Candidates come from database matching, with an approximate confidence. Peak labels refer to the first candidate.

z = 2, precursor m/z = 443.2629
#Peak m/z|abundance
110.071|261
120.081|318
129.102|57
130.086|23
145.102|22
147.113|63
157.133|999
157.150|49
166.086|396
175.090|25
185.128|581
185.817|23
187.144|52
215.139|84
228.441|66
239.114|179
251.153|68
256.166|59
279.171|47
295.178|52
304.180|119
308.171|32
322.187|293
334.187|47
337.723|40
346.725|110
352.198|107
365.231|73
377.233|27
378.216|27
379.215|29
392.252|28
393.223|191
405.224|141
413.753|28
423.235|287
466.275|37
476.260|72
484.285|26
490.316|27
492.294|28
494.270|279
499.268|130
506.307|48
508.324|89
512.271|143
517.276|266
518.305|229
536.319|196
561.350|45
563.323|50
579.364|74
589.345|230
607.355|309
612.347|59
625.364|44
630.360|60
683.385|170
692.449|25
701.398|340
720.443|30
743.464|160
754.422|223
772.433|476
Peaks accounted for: immonium H = 110.07, immonium F = 120.08, a2 = 157.13, y1 = 166.09, b2 = 185.13, int. TL-CO = 187.14, int. TL = 215.14, int. HT = 239.11, b3 = 256.17, y2 = 279.17, b6-H2O^2+ = 295.18, b6^2+ = 304.18, int. ALH = 322.19, int. LHT-H2O = 334.19, int. LHT = 352.20, int. AALH = 393.22, int. ALHT = 423.24, y4-H2O = 499.27, b5 = 506.31, y4 = 517.28, a6 = 579.36, b6-H2O = 589.35, b6 = 607.36, y5-H2O = 612.35, y5 = 630.36, y6-H2O = 683.39, a7 = 692.45, y6 = 701.40, b7 = 720.44, y7-H2O = 754.42, y7 = 772.43
Assignment: LAALHTLF
Probability correct: 99%
Formula: C43H68N10O10
Calculated mass: 884.5120 Da
Error: -0.8 ppm
Matched intensity: 73%
Bond coverage: 7 of 7
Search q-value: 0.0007
Source protein: Eosinophil peroxidase (Epx, D3ZSY4)
Position in protein: 385-392
Protein's organism: Rattus norvegicus
Observed mass: 884.511 Da
Cleavage: one end was not made by the enzyme
Order not shown by the fragments: none

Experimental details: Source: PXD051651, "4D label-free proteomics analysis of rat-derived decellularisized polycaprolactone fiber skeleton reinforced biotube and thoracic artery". The sample comes from Rattus norvegicus. Decellularized scaffolds trypsin-digested; peptides separated on EASY-nLC 1000 nano-UHPLC, NSI ionization, analysed label-free (4D) on Orbitrap Exploris 480. Experimental condition: material: decellularized polycaprolactone fiber reinforced biotube. Digestion of the proteins employed trypsin. Spectra were acquired by HCD fragmentation.